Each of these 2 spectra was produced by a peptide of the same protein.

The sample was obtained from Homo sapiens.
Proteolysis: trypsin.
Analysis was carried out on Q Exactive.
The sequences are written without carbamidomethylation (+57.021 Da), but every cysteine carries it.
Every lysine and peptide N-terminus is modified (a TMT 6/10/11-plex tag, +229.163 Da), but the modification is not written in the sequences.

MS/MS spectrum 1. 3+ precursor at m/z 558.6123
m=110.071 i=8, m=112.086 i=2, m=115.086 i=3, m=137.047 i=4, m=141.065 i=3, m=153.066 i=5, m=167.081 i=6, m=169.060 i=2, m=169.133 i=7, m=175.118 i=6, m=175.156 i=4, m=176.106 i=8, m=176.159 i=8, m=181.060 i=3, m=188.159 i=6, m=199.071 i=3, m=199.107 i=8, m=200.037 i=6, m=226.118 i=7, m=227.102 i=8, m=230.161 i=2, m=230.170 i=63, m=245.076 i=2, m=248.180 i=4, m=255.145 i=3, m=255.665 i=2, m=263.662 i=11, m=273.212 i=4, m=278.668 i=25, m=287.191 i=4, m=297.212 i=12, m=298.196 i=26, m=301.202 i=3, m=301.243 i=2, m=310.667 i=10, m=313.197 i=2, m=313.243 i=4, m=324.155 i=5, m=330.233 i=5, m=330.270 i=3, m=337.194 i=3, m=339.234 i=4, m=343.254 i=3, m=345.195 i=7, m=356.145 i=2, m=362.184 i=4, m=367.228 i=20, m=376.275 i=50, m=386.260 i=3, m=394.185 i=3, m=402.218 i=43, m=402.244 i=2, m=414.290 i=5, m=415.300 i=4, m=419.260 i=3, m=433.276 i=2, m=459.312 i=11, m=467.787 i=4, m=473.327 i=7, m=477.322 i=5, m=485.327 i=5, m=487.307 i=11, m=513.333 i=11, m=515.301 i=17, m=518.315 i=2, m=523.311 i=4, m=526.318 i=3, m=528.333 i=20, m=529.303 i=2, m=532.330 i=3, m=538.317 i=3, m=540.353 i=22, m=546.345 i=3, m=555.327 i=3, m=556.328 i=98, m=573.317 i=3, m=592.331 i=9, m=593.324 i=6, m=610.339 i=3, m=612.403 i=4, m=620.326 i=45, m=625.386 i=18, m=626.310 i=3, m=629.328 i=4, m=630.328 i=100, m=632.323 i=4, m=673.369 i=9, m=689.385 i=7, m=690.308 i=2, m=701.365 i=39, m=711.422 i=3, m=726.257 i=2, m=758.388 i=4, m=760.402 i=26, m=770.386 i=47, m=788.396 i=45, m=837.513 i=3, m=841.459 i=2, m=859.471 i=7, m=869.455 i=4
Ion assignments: 630.328 b4 | 230.170 cleaved tag | 376.275 y1 | 770.386 b6-H2O | 788.396 b6 | 402.218 b2 | 701.365 b5 | 760.402 a6 | 515.301 b3 | 459.312 y2-CH4SO | 487.307 a3 | 592.331 y3-H3PO4 | 673.369 a5 | 689.385 y4-H3PO4 | 345.195 y4-H3PO4²⁺ | 523.311 y2 | 869.455 b7-H2O | 287.191 b1 | 362.184 y4-CH4SO²⁺ | 394.185 y4²⁺ | 626.310 y3-CH4SO | 690.308 y3
Likeliest peptide: GDLDASVPS[+79.9663]M[+15.9949]K, probability 99%

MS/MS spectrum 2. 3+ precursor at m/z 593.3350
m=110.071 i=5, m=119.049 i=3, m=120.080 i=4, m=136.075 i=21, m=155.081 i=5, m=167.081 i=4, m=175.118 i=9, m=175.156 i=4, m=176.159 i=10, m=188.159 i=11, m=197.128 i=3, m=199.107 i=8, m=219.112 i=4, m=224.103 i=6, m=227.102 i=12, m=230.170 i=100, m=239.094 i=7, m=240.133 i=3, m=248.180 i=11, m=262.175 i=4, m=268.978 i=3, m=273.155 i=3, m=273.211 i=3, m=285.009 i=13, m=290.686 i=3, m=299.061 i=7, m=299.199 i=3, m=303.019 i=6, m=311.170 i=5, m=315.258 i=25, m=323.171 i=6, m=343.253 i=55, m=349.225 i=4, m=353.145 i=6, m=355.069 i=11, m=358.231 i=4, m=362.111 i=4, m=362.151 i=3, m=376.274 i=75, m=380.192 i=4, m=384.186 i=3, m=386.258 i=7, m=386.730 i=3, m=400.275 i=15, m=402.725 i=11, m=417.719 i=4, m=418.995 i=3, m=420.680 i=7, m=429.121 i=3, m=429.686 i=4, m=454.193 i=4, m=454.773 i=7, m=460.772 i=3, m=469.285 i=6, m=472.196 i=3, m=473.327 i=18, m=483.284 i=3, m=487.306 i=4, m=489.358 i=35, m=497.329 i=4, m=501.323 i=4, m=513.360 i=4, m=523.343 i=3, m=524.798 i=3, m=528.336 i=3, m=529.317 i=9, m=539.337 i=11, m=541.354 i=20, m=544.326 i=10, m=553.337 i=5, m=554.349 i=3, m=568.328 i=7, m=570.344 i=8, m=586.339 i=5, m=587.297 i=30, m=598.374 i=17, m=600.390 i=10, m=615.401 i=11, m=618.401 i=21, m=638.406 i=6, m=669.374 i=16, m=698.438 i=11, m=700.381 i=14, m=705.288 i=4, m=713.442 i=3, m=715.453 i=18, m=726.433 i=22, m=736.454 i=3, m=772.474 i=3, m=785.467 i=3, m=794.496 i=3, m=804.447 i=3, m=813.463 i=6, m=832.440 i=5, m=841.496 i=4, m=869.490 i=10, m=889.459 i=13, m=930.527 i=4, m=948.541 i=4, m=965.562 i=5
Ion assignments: 230.170 cleaved tag | 376.274 y1 | 343.253 b1 | 489.358 y2 | 315.258 a1 | 726.433 b5 | 618.401 y3 | 541.354 b3 | 715.453 y4 | 598.374 b4 | 698.438 a5 | 600.390 y3-H2O | 965.562 b8-H3PO4 | 513.360 a3 | 349.225 y4-H2O²⁺ | 358.231 y4²⁺ | 841.496 y6-H3PO4 | 523.343 b3-H2O | 772.474 y5 | 384.186 internal PTGQ
Likeliest peptide: LPTGQIS[+79.9663]GPEIK, probability 99%

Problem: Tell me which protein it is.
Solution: Neuroblast differentiation-associated protein AHNAK (AHNAK, Q09666).